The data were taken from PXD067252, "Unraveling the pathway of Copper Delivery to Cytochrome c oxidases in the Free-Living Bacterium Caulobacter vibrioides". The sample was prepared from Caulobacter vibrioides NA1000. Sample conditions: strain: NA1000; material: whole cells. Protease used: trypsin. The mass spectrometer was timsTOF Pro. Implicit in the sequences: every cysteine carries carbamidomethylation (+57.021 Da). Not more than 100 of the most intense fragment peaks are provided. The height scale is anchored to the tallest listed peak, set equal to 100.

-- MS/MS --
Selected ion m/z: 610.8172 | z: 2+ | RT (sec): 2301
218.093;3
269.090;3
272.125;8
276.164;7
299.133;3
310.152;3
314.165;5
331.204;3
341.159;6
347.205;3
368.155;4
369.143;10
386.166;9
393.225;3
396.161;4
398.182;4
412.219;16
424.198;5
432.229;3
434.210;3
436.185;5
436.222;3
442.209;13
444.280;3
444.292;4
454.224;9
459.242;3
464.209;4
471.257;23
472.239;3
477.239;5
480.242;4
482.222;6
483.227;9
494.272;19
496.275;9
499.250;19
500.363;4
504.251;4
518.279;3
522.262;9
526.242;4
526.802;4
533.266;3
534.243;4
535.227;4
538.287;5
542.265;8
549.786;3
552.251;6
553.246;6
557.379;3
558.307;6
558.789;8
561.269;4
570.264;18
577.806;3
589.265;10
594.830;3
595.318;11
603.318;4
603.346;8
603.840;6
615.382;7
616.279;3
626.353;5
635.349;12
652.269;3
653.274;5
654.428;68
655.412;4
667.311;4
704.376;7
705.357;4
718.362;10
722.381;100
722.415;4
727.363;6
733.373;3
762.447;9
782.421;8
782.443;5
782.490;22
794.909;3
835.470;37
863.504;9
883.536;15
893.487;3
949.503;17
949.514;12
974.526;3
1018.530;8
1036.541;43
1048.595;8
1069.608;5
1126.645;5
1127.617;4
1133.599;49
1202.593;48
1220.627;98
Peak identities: y(2) +TR = 276.164, y(3) +A = 347.205, y(4) +F = 494.272, y(6) +LD = 722.381, y(7) +L = 835.470, y(8) +N = 949.514, y(9) +S = 1036.541, y(10) +P = 1133.599, b(3) +SPS = 272.125, b(4) +N = 386.166, b(5) +L = 499.250, b(7) +LD = 727.363, y(4)-NH3 = 477.239, y(6)-H2O = 704.376, y(6)-NH3 = 705.357, y(9)-H2O = 1018.530, y(10)-H2O++ = 558.307, y(10)-NH3++ = 558.789, b(4)-H2O = 368.155, b(4)-NH3 = 369.143, b(5)-NH3 = 482.222, b(6)-NH3 = 595.318, a(5) = 471.257, prec = 1220.627, internal-PSN = 299.133, internal-PSNL = 412.219
Peptide: SPSNLLDFATR (confident)
Theoretical neutral mass: 1219.6197 Da | Precursor mass error: +0.1 ppm | Intensity explained: 49% | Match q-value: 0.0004 | Organism: Caulobacter vibrioides | Neutral mass: 1219.620 Da | Cleavage: one end was not made by the enzyme